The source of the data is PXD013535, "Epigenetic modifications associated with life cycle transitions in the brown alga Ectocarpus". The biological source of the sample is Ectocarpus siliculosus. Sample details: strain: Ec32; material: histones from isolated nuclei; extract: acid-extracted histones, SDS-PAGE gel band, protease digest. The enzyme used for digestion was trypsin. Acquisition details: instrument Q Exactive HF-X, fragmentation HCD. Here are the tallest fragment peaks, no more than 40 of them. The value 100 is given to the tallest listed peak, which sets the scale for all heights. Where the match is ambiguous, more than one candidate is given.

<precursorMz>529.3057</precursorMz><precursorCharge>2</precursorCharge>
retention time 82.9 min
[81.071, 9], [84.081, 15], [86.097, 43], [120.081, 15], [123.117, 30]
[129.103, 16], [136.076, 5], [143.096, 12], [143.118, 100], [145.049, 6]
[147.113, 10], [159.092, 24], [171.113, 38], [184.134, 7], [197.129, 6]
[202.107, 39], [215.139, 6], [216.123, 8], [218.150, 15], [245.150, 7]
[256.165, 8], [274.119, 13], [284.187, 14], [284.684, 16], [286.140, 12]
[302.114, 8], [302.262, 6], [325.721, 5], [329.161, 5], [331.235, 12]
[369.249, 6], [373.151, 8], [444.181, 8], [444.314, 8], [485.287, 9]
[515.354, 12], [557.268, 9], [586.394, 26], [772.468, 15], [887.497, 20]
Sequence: GLDWAALLAK (secure, 99%)
Elemental formula: C50H80N12O13; Monoisotopic mass: 1056.5968 Da; Error: +0.1 ppm; Share of listed intensity explained: 66%; Cleavages seen: 8 of 9; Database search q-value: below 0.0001; Species: Ectocarpus siliculosus; Precursor neutral mass: 1056.597 Da; Order not shown by the fragments: G1-L2
Ions assigned: 143.12 (a2), 86.10 (imm(L/I)), 171.11 (b2), 586.39 (y6), 159.09 (imm(W)), 887.50 (y8), 129.10 (y1-H2O), 84.08 (imm(K-NH3)), 772.47 (y7), 218.15 (y2), 274.12 (int(DW-CO)), 331.24 (y3), 515.35 (y5), 286.14 (b3), 147.11 (y1), 302.11 (int(DW)), 373.15 (int(DWA)), 444.31 (y4), 256.17 (int(AAL)), 369.25 (int(AALL)), 329.16 (int(WAA))